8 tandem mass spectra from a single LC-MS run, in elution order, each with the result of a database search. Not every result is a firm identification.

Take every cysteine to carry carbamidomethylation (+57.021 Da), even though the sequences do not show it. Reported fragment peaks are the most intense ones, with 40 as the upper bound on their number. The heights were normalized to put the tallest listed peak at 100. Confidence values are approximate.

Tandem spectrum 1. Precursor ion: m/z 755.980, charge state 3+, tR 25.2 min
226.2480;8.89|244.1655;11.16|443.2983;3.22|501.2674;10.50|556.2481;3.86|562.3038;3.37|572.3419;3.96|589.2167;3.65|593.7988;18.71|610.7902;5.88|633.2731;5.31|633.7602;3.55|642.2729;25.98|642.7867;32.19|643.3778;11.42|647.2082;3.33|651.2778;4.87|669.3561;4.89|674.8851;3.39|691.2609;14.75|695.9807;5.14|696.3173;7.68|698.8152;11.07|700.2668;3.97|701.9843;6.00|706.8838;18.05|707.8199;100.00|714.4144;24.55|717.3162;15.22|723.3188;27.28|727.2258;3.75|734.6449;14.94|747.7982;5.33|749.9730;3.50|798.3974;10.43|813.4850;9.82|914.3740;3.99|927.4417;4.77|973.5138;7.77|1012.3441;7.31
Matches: {"S[Phospho]SSERGGEM[Oxidation]M[Oxidation]ECVAAEAKPK": "less likely", "SS[Phospho]SERGGEM[Oxidation]M[Oxidation]ECVAAEAKPK": "less likely", "SSS[Phospho]ERGGEM[Oxidation]M[Oxidation]ECVAAEAKPK": "less likely"}
The site of the modification is ambiguous.
Fragment matches for the leading candidate: 723.3188 p-H3PO4^3, 714.4144 y(7), 734.6449 p-CH4SO^3, 643.3778 y(6), 244.1655 y(2), 698.8152 y(12)^2, 813.4850 y(8), 973.5138 y(9), 572.3419 y(5), 727.2258 b(12)^2, 749.9730 p-H2O^3, 647.2082 b(11)^2, 443.2983 y(4)

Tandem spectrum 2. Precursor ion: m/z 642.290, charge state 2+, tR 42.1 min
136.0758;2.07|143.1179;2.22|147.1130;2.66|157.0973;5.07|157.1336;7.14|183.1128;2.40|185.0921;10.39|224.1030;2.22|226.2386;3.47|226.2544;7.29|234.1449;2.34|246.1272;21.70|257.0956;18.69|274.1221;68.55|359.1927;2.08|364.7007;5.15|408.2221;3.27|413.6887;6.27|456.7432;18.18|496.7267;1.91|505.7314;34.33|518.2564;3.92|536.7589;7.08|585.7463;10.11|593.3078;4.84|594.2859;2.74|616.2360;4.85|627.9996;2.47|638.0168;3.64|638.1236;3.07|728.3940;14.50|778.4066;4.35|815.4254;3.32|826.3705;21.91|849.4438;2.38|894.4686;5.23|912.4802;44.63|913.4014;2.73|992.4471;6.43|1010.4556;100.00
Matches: {"LCPSPLSQS[Phospho]SK": "about even", "LCPSPLS[Phospho]QSSK": "less likely", "LCPSPLSQSS[Phospho]K": "less likely"}
The site of the modification is ambiguous.
Fragment matches for the leading candidate: 1010.4556 y(9), 274.1221 b(2), 912.4802 y(9)-H3PO4, 505.7314 y(9)^2, 826.3705 y(7), 246.1272 a(2), 456.7432 y(9)-H3PO4^2, 728.3940 y(7)-H3PO4, 185.0921 PS internal, 585.7463 y(10)^2, 536.7589 y(10)-H3PO4^2, 992.4471 y(9)-H2O, 413.6887 y(7)^2, 364.7007 y(7)-H3PO4^2, 157.0973 PS-CO internal, 616.2360 y(5), 518.2564 y(5)-H3PO4, 815.4254 y(8)-H3PO4, 913.4014 y(8), 147.1130 y(1), 234.1449 y(2), 496.7267 y(9)-H2O^2

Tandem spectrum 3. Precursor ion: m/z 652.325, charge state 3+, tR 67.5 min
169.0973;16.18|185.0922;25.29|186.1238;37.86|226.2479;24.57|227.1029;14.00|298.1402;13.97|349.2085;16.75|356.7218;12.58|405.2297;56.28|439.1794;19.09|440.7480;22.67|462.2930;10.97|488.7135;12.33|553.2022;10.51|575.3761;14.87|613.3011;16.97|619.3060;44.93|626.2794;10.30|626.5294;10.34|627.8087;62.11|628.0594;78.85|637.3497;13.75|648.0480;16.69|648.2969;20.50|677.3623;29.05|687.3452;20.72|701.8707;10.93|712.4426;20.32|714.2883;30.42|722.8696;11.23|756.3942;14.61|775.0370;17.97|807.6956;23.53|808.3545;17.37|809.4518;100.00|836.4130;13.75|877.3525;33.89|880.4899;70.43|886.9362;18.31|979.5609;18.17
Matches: {"APEVNAPTPVSLS[Phospho]PKPDR": "about even", "APEVNAPTPVS[Phospho]LSPKPDR": "less likely", "APEVNAPT[Phospho]PVSLSPKPDR": "less likely"}
The site of the modification is ambiguous.
Fragment matches for the leading candidate: 687.3452 y(12)^2, 169.0973 b(2), 298.1402 b(3), 722.8696 y(13)^2

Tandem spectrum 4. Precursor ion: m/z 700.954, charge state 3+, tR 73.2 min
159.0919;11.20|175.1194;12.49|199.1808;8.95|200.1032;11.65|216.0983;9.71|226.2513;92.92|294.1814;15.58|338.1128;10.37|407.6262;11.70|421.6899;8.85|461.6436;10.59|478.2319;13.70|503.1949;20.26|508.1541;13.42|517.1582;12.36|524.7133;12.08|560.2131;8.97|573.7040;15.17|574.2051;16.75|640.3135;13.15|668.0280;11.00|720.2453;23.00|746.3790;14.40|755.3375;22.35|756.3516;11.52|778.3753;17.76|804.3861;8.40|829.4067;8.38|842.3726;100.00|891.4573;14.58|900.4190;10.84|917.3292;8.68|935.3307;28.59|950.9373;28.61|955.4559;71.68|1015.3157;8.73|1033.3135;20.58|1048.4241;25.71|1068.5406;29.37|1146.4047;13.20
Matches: {"TGS[Phospho]M[Oxidation]GAGCSQLLSDM[Oxidation]QAFK": "about even", "T[Phospho]GSM[Oxidation]GAGCSQLLSDM[Oxidation]QAFK": "about even"}
The site of the modification is ambiguous.
Fragment matches for the leading candidate: 842.3726 y(7), 955.4559 y(8), 1068.5406 y(9), 935.3307 b(10)-H3PO4, 1048.4241 b(11)-H3PO4, 720.2453 b(8)-H3PO4, 755.3375 y(6), 1033.3135 b(10), 503.1949 b(6)-H3PO4, 778.3753 y(7)-CH4SO, 294.1814 y(2), 891.4573 y(8)-CH4SO, 478.2319 y(8)^2, 1146.4047 b(11), 640.3135 y(5), 200.1032 QA internal, 216.0983 SQ internal, 560.2131 b(7)-H3PO4, 421.6899 y(7)^2

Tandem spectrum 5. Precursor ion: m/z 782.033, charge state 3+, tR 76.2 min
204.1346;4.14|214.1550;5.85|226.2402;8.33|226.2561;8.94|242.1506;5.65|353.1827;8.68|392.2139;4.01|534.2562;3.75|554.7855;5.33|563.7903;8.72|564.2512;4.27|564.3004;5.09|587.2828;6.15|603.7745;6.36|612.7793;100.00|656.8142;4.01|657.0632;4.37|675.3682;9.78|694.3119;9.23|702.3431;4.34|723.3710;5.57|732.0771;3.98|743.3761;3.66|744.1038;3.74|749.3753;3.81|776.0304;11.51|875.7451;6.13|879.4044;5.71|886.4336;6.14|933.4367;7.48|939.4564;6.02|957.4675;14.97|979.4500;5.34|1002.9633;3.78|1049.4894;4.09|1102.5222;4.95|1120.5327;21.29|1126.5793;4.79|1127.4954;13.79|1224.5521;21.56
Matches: {"FSPSPAPSSVYPPSTS[Phospho]PSVASSK": "more likely than not", "FSPSPAPSSVYPPST[Phospho]SPSVASSK": "less likely", "FSPSPAPSSVYPPS[Phospho]TSPSVASSK": "less likely"}
The site of the modification is ambiguous.
Fragment matches for the leading candidate: 612.7793 y(12)^2, 1224.5521 y(12), 1120.5327 b(11), 957.4675 b(10), 1127.4954 y(11), 776.0304 p-H2O^3, 675.3682 y(7), 694.3119 y(13)^2, 563.7903 y(12)-H3PO4^2, 353.1827 PSPA internal, 603.7745 y(12)-H2O^2, 587.2828 b(6), 939.4564 b(10)-H2O, 879.4044 y(17)^2, 1102.5222 b(11)-H2O, 1126.5793 y(12)-H3PO4, 564.2512 y(11)^2, 392.2139 y(4), 749.3753 p-H3PO4^3, 534.2562 PSSVY internal

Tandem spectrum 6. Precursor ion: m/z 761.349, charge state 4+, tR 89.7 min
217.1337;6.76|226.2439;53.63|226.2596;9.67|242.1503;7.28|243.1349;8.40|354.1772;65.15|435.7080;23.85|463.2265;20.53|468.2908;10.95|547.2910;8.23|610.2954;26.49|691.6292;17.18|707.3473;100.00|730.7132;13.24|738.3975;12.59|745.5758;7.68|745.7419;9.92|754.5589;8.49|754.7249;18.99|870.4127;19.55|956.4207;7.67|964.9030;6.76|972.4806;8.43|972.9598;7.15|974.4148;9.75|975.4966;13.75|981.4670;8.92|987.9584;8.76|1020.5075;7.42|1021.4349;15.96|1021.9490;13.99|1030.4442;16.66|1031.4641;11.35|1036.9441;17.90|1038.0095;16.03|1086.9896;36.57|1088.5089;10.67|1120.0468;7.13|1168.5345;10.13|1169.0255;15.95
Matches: {"SNSVTNS[Phospho]PHQPPHPDPSSLIYPFGSSGR": "less likely", "SNS[Phospho]VTNSPHQPPHPDPSSLIYPFGSSGR": "less likely", "SNSVTNSPHQPPHPDPS[Phospho]SLIYPFGSSGR": "less likely", "S[Phospho]NSVTNSPHQPPHPDPSSLIYPFGSSGR": "less likely"}
The site of the modification is ambiguous.
Fragment matches for the leading candidate: 707.3473 y(7), 354.1772 y(7)^2, 1086.9896 b(20)^2, 610.2954 y(6), 435.7080 y(8)^2, 463.2265 y(5), 870.4127 y(8), 1030.4442 b(19)^2, 1038.0095 b(20)-H3PO4^2, 1021.4349 b(19)-H2O^2, 981.4670 b(19)-H3PO4^2, 964.9030 b(18)-H2O^2

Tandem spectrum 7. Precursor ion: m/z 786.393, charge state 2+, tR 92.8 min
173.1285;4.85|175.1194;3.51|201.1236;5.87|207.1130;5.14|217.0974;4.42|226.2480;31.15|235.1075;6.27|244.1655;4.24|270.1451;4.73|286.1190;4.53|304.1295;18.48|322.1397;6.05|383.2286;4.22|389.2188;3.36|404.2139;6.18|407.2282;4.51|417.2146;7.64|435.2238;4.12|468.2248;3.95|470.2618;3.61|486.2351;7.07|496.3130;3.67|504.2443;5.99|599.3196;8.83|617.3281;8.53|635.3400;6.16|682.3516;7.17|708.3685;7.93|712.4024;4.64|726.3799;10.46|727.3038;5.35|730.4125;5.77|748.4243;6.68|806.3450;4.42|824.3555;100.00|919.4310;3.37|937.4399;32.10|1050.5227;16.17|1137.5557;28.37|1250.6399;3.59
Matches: {"FSSLSLLPSQTS[Phospho]PK": "highly likely", "FSSLSLLPSQT[Phospho]SPK": "less likely", "FSSLSLLPS[Phospho]QTSPK": "less likely"}
The site of the modification is ambiguous.
Fragment matches for the leading candidate: 824.3555 y(7), 937.4399 y(8), 1137.5557 y(10), 304.1295 b(3)-H2O, 1050.5227 y(9), 726.3799 y(7)-H3PO4, 617.3281 b(6)-H2O, 417.2146 b(4)-H2O, 748.4243 b(7), 235.1075 b(2), 635.3400 b(6), 322.1397 b(3), 504.2443 b(5)-H2O, 201.1236 SL internal, 730.4125 b(7)-H2O, 727.3038 y(6), 207.1130 a(2), 173.1285 SL-CO internal, 407.2282 a(4), 806.3450 y(7)-H2O, 217.0974 b(2)-H2O, 244.1655 y(2), 435.2238 b(4), 1250.6399 y(11), 919.4310 y(8)-H2O

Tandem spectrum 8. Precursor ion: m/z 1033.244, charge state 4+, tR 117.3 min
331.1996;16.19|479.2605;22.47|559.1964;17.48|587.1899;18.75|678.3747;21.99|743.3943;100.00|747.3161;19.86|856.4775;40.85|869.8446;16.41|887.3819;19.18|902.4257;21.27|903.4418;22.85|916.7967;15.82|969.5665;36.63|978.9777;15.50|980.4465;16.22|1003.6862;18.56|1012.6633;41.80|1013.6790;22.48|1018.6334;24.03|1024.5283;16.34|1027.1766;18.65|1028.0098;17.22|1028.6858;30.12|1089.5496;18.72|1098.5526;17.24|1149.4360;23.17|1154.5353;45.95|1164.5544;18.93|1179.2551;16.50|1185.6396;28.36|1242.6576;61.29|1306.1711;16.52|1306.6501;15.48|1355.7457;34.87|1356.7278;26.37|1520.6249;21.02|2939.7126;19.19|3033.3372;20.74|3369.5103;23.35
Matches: {"TSSFS[Phospho]CLSGAALSGNPTLANTNICNGVIGSEILPSLDSPK": "less likely", "TSSFSCLS[Phospho]GAALSGNPTLANTNICNGVIGSEILPSLDSPK": "less likely", "TSS[Phospho]FSCLSGAALSGNPTLANTNICNGVIGSEILPSLDSPK": "less likely", "TS[Phospho]SFSCLSGAALSGNPTLANTNICNGVIGSEILPSLDSPK": "less likely"}
The site of the modification is ambiguous.
Fragment matches for the leading candidate: 743.3943 y(7), 1242.6576 y(12), 856.4775 y(8), 969.5665 y(9), 1355.7457 y(13), 1185.6396 y(11), 3369.5103 b(33)-H2O, 1149.4360 b(11), 678.3747 y(13)^2, 1520.6249 b(15), 1164.5544 b(12)-H3PO4, 331.1996 y(3)

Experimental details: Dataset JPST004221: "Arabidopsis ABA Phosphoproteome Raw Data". This one is from Arabidopsis thaliana. Recorded for this sample: strain: Col-0; genotype: wild type; material: shoot; treatment: abscisic acid (ABA); dose: 50 µM; time: 90 min; extract: phosphopeptide enrichment (HAMMOC). The protein sample was treated with trypsin for digestion. Spectra were recorded on Q Exactive using HCD fragmentation.